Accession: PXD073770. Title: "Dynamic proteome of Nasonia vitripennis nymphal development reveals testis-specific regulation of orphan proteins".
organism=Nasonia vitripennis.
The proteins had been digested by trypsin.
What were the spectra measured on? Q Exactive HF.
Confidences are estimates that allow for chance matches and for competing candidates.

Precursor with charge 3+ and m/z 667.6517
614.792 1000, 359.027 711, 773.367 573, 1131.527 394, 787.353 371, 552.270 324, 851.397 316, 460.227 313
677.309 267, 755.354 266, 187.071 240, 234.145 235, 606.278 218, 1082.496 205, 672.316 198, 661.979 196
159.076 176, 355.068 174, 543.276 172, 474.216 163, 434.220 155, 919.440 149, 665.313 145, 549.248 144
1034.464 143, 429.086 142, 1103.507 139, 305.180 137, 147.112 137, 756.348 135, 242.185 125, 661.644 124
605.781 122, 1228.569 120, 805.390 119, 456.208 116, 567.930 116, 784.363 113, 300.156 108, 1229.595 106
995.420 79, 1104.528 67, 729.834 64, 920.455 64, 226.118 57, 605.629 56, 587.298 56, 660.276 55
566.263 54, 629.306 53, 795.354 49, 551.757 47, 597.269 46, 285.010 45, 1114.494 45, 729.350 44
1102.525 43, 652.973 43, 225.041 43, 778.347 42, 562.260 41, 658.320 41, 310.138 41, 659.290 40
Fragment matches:
147.112: y1 +K
234.145: y2 +S
305.180: y3 +A
434.220: y4 +E
549.248: y5 +D
677.309: y6 +Q
805.390: y7 +K
919.440: y8 +N
460.227: y8^2+
1034.464: y9 +D
1131.527: y10 +P
566.263: y10^2+
1228.569: y11 +P
614.792: y11^2+
665.313: y12^2+ +T
729.834: y13^2+ +E
787.353: y14^2+ +D
851.397: y15^2+ +K
567.930: y15^3+
605.629: y16^3+ +L
629.306: y17^3+ +A
187.071: b2 +DA
300.156: b3 +L
543.276: b5 +KD
672.316: b6 +E
773.367: b7 +T
1082.496: b10 +PPD
784.363: b14^2+
659.290: y6-18
660.276: y6-17
1114.494: y10-17
605.781: y11-18^2+
606.278: y11-17^2+
778.347: y14-18^2+
755.354: b7-18
756.348: b7-17
159.076: a2
661.644: precursor-18^3+
661.979: precursor-17^3+
242.185: internal LK
310.138: internal PPD
474.216: internal KDET
Putative IDs:
  DALKDETPPDNKQDEASK | 0.99
Cleavages seen: 17 of 17 | Measured neutral mass: 1999.933 Da